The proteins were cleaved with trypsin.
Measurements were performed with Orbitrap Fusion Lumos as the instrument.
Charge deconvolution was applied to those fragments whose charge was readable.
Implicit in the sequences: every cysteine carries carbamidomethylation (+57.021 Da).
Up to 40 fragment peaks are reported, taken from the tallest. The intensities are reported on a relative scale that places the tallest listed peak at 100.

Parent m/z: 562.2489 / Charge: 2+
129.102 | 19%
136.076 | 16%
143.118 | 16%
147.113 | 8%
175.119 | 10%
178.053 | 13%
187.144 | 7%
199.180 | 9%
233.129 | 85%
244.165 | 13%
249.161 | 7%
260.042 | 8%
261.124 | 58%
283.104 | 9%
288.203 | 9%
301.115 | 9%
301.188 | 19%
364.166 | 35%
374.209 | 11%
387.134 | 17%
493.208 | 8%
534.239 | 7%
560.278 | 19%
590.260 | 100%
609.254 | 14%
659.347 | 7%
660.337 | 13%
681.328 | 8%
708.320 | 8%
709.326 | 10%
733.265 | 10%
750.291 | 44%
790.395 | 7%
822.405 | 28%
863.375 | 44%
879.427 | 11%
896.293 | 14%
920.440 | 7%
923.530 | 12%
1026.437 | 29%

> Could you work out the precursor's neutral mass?
1122.483 Da, the result of (m/z minus 1.00728) times 2.

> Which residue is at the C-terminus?
Lysine, i.e. K.

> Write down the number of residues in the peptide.
Residues: 9.

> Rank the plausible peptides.
PYLCPECGK, confident, 99%

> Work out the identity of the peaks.
- 590.26: y(5)+
- 233.13: a(2)+
- 261.12: b(2)+
- 750.29: y(6)+
- 863.38: y(7)+
- 364.17: y(3)+
- 1026.44: y(8)+
- 129.10: y(1)-H2O+
- 387.13: int. CPE
- 136.08: imm. Y
- 374.21: b(3)+
- 733.27: y(6)-NH3+
- 147.11: y(1)+
- 493.21: y(4)+
- 534.24: b(4)+

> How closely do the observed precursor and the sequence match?
The calculated m/z comes out at 562.2492, for an error of -0.5 ppm.